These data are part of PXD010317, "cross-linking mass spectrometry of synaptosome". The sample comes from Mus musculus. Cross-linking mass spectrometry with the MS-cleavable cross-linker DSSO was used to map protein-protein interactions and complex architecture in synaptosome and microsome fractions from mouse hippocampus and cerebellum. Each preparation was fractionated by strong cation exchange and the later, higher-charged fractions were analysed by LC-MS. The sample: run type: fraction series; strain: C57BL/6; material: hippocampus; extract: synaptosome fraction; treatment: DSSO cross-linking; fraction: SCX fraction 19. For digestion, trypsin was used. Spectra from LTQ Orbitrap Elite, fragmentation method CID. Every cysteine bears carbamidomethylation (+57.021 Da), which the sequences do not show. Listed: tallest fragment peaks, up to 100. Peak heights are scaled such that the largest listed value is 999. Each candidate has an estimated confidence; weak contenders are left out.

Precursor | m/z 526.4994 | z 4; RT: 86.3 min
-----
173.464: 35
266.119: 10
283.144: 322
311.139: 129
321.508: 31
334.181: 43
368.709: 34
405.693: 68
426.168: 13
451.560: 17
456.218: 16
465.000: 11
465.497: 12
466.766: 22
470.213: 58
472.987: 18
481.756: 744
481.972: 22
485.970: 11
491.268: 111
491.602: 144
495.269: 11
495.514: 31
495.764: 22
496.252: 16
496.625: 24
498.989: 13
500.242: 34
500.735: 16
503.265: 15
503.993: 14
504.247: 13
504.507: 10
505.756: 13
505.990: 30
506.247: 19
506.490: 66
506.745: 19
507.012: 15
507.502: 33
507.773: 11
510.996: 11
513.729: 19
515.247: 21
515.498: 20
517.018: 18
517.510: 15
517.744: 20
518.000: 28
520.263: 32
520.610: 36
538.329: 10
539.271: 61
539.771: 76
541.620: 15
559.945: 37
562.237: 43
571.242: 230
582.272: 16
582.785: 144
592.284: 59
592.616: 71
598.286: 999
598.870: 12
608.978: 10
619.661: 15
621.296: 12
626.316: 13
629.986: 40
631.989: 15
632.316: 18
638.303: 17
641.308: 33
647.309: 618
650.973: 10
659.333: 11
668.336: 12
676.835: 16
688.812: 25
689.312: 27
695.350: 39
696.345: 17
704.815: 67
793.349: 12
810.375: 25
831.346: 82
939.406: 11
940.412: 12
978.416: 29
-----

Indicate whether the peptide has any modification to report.
Reportable modification: yes; deamidation on N6.

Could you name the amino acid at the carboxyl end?
Arginine, i.e. R.

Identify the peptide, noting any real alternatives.
YFDRIN[Deamidated]ESDPEYLRER (0.99)

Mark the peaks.
y5^2 368.71
y7^2 481.76
y7^3 321.51
y8^2 539.27
y9^2 582.79
y10^2 647.31
y11^2 704.82
y13^3 559.95
y14^3 598.29
b2 311.14
b3 426.17
b4 582.27
b5 695.35
b6 810.38
b6^2 405.69
b7^2 470.21
b8^2 513.73
b9^2 571.24
y10-H2O^2 638.30
b6-NH3 793.35
b9-H2O^2 562.24
a2 283.14
y8^2 13C 539.77